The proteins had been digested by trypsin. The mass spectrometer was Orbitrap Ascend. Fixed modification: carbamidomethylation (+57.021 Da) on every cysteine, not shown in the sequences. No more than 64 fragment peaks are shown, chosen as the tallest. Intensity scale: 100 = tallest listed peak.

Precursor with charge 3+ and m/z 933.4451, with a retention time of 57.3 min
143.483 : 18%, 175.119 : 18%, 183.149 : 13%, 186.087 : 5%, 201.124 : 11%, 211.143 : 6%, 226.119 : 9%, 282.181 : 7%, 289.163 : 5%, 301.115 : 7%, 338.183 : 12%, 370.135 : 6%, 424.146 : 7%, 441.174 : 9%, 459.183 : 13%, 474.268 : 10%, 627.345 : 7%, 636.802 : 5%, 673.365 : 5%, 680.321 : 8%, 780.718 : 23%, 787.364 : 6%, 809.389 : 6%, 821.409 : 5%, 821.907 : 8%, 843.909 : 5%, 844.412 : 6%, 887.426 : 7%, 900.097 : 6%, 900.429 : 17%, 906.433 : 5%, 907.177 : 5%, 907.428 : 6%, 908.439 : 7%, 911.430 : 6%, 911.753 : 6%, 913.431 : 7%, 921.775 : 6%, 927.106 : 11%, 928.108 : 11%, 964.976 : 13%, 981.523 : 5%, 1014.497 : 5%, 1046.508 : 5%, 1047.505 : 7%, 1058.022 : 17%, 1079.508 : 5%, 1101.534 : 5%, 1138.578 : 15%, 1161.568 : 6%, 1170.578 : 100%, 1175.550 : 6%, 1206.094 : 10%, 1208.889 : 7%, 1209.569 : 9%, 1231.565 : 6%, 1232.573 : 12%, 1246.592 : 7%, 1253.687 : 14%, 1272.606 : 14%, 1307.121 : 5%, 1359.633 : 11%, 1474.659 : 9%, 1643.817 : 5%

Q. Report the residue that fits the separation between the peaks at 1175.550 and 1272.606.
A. A difference of 97.056 is observed; it matches proline (P), residue mass 97.053.

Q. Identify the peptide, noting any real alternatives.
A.
- ANDSAPQSVLELVDSPVM(+15.99)SESHTVNR - 99%

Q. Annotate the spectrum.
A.
m/z 1170.578: y21^2
m/z 175.119: y1
m/z 1058.022: y19^2
m/z 1138.578: y21-CH4SO^2
m/z 1272.606: y11
m/z 964.976: y17^2
m/z 459.183: b5
m/z 338.183: internal HTV
m/z 201.124: internal TV
m/z 1359.633: y12
m/z 1206.094: y22^2
m/z 1474.659: y13
m/z 226.119: internal PQ
m/z 441.174: b5-H2O
m/z 680.321: y12^2
m/z 908.439: y16^2
m/z 1246.592: b24-H2O^2
m/z 301.115: b3
m/z 1175.550: y10
m/z 370.135: b4-H2O
m/z 787.364: y14^2
m/z 1161.568: y21-H2O^2
m/z 844.412: y15^2 M+1
m/z 911.430: y8-H2O
m/z 636.802: y11^2
m/z 1014.497: y18^2
m/z 1307.121: y24^2
m/z 843.909: y15^2
m/z 289.163: y2
m/z 186.087: b2

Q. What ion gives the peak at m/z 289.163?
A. m/z: 289.163 | Ion: y2 | Description: the last 2 residues (NR), charge 1+

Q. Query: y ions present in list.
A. y1, y2, y10, y11, y12, y13, y14, y15, y16, y17, y18, y19, y21, y22 and y24.

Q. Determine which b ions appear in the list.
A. b2, b3 and b5.